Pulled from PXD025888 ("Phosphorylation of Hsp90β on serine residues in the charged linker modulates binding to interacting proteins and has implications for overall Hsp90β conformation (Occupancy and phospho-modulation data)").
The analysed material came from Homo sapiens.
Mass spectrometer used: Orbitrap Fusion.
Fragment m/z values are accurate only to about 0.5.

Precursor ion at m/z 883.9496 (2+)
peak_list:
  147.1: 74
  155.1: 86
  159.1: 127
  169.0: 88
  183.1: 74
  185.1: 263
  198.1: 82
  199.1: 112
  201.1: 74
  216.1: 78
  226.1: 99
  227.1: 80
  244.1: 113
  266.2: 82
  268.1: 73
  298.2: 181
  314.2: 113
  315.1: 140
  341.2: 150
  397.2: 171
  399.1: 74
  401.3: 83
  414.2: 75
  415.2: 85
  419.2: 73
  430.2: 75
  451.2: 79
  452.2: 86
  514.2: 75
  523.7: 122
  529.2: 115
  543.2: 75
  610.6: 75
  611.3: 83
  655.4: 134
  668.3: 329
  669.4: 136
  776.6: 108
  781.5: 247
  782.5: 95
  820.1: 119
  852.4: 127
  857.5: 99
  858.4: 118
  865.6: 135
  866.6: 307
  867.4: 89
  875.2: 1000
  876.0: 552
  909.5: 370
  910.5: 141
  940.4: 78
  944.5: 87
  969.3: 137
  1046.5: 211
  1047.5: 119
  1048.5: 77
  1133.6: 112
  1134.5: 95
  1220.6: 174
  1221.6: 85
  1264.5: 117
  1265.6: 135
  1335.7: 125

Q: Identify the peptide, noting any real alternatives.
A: {"QSSEDSSHQISALVLR[Label:13C(6)15N(4)]": "confident, 99%"}

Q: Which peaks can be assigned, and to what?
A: y1 at 185.1, b2-18 at 198.1, b2-17 at 199.1, b2 at 216.1, y2 at 298.2, y3 at 397.2, b4-18 at 414.2, b4-17 at 415.2, y9(2+) at 523.7, b5-18 at 529.2, y6 at 668.3, y6 iso1 at 669.4, y14(2+) at 776.6, y7 at 781.5, y7 iso1 at 782.5, y15(2+) at 820.1, b8 at 858.4, precursor-18(2+) at 875.2, y8 at 909.5, y8 iso1 at 910.5, b9-17 at 969.3, y9 at 1046.5, y9 iso1 at 1047.5, y10 at 1133.6, y10 iso1 at 1134.5, y11 at 1220.6, y11 iso1 at 1221.6, y12 at 1335.7

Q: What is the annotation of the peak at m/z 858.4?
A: m/z 858.4 is due to b8, that is, the first 8 residues (QSSEDSSH), charge 1+.